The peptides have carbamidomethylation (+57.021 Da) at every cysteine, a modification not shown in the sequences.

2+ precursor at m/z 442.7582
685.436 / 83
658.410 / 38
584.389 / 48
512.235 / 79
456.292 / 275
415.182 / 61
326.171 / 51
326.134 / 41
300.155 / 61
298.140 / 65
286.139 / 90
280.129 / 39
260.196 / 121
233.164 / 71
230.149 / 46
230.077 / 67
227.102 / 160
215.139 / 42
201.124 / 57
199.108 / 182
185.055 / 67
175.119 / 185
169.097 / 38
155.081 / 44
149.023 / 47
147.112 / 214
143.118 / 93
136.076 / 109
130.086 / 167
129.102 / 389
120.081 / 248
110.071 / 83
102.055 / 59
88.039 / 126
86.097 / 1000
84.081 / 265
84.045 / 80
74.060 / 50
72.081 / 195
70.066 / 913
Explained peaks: 147.11 is y1 +K, 260.20 is y2 +L, 658.41 is y6, 227.10 is b2 +PE, 326.17 is b3 +V, 512.24 is b5 +DA, 129.10 is y1-H2O, 130.09 is y1-NH3, 199.11 is a2, 286.14 is internal-VDA, 300.16 is internal-DAI, 415.18 is internal-EVDA, 70.07 is imm(P), 72.08 is imm(V), 84.05 is imm(E-H2O), 84.08 is imm(K-NH3), 86.10 is imm(L/I), 88.04 is imm(D), 102.06 is imm(E)
Shortlist:
#1 PEVDAILK (98%)
Formula: C40H69N9O13
Theoretical neutral mass: 883.5015 Da
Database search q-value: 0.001
Neutral mass: 883.502 Da
Specificity: one end was not made by the enzyme

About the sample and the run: Origin (species): Schistosoma mansoni. Digestion enzyme: trypsin.